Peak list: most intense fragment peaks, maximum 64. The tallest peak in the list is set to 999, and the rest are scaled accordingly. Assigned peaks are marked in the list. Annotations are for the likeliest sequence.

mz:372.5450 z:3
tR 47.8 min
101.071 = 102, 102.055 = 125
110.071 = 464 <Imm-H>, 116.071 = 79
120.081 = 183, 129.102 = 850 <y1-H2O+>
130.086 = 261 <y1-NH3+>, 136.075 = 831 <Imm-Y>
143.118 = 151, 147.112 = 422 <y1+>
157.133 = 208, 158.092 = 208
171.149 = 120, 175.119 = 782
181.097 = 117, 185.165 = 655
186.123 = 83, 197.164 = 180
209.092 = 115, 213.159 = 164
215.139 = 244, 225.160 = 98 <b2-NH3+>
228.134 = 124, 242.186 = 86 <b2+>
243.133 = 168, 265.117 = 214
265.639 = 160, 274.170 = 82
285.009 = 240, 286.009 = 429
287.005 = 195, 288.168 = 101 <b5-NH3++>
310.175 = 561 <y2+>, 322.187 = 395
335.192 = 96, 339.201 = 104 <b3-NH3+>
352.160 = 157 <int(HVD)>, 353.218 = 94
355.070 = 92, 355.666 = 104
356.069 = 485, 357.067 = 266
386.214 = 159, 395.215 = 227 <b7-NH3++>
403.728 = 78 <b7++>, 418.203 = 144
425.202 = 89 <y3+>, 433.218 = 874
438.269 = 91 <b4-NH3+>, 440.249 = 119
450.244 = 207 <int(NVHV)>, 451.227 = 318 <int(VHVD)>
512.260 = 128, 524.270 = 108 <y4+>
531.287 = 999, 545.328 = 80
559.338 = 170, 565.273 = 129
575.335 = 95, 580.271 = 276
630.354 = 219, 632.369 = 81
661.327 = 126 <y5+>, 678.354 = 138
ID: KINVHVDYK (99%)
Chemical formula: C51H82N14O14
Theoretical neutral mass: 1114.6135 Da
Precursor mass error: -0.3 ppm
Intensity explained: 34%
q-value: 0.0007
Measured neutral mass: 1114.613 Da

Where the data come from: Recorded for this sample: organism: microbial mat metagenome (Epsilon- and Gammaproteobacteria); material: filamentous microbial biofilm; setting: shallow-water marine gas vent, about 3 m depth; extract: total protein, Laemmli buffer and urea, in-gel trypsin digest; method: label-free nanoLC-MS/MS, C18, Q Exactive HF, data-dependent acquisition. Protease: trypsin.